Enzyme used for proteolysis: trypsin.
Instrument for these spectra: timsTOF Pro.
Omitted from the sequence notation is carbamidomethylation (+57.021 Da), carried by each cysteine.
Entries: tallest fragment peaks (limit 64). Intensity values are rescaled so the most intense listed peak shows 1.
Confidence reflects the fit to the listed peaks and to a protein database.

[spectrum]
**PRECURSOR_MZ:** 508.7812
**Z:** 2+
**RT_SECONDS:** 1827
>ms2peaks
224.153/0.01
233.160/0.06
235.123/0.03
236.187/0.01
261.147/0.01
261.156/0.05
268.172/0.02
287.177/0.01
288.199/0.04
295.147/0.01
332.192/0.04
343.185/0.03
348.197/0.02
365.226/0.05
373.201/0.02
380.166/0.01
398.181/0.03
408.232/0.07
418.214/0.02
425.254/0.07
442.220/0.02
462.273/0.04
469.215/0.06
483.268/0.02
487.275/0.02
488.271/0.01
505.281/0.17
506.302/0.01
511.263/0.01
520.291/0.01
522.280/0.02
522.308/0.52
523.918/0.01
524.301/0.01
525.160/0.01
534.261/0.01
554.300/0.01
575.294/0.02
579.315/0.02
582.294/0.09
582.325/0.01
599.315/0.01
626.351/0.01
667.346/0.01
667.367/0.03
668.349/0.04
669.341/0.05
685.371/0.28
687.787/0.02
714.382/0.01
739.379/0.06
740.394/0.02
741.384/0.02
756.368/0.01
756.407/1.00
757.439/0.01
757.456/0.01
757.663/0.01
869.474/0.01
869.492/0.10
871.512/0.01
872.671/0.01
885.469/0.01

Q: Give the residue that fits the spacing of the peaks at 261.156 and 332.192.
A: Gap of 71.036 observed, consistent with residue mass 71.037 for alanine (A).

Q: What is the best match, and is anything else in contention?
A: FIAYPHLR (0.99)

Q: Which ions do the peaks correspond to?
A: a2 233.160, b2 261.156, y2 288.199, b3 332.192, y5(2+) 343.185, int(PHL) 348.197, y3-NH3 408.232, y3 425.254, int(AYPH) 469.215, y4-NH3 505.281, int(YPHL) 511.263, y4 522.308, y5-NH3 668.349, y5 685.371, y6-NH3 739.379, y6 756.407, y7 869.492

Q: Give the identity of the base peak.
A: The identity of the m/z 756.407 peak is y6: the last 6 residues (AYPHLR), charge 1+.

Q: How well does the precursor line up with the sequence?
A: The calculated m/z is 508.7874, so the error is -12.3 ppm.